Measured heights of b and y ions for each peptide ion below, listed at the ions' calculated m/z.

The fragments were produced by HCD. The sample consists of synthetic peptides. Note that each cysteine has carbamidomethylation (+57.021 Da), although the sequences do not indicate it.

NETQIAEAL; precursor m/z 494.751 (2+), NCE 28
132.102 999 <y1>
203.139 559 <y2>
244.093 160 <b2>
332.182 50 <y3>
345.140 60 <b3>
473.199 240 <b4>
586.283 340 <b5>
657.320 170 <b6>
786.363 170 <b7>
874.452 60 <y8>

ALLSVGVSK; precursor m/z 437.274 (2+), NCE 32
147.113 100 <y1>
185.128 689 <b2>
234.145 440 <y2>
298.213 50 <b3>
333.213 90 <y3>
345.213 20 <y7^2>
385.245 20 <b4>
390.235 470 <y4>
489.303 290 <y5>
576.335 949 <y6>
689.419 999 <y7>
802.503 50 <y8>

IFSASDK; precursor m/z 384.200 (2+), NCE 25
147.113 70 <y1>
261.160 130 <b2>
262.140 50 <y2>
349.172 110 <y3>
420.209 70 <y4>
507.241 999 <y5>
654.309 679 <y6>

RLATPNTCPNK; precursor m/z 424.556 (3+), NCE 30
147.113 200 <y1>
259.623 20 <y4^2>
261.156 110 <y2>
270.192 80 <b2>
341.230 430 <b3>
358.208 629 <y3>
377.714 20 <b7^2>
415.695 80 <y7^2>
442.277 999 <b4>
518.239 130 <y4>
619.287 200 <y5>
653.373 180 <b6>
733.330 120 <y6>
754.421 40 <b7>
830.383 50 <y7>